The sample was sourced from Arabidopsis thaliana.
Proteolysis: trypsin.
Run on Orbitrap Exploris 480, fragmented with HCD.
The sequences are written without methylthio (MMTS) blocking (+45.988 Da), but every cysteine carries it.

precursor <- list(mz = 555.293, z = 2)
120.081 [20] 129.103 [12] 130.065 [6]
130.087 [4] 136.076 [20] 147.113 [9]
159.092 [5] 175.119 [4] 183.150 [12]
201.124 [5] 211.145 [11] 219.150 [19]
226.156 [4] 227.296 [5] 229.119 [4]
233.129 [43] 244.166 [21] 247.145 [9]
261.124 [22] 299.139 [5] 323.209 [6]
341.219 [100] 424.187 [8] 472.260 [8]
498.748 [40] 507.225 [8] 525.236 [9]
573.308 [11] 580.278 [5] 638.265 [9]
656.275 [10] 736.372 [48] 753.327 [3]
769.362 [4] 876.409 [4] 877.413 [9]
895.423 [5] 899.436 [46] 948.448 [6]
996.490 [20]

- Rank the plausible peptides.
  IPYYTMPPK - probable, 90%

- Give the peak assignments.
  - 129.103: y(1)-H2O
- 130.087: y(1)-NH3
- 136.076: Y immonium
- 147.113: y(1)
- 183.150: a(2)
- 211.145: b(2)
- 226.156: y(2)-H2O
- 233.129: int PY-CO
- 244.166: y(2)
- 261.124: int PY
- 323.209: y(3)-H2O
- 341.219: y(3)
- 424.187: int PYY
- 472.260: y(4)
- 498.748: y(8)²⁺
- 525.236: int PYYT
- 573.308: y(5)
- 656.275: int PYYTM
- 736.372: y(6)
- 753.327: int PYYTMP
- 769.362: b(6)
- 899.436: y(7)
- 996.490: y(8)

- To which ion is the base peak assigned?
  For m/z 341.219, the assignment is y(3): the last 3 residues (PPK), charge 1+.

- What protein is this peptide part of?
  Guanine nucleotide-binding protein-like NSN1 (NSN1, Q9M8Z5), residues 400 to 408 (not unique: other genes encoding it, 3).

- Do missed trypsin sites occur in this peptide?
  No site was missed.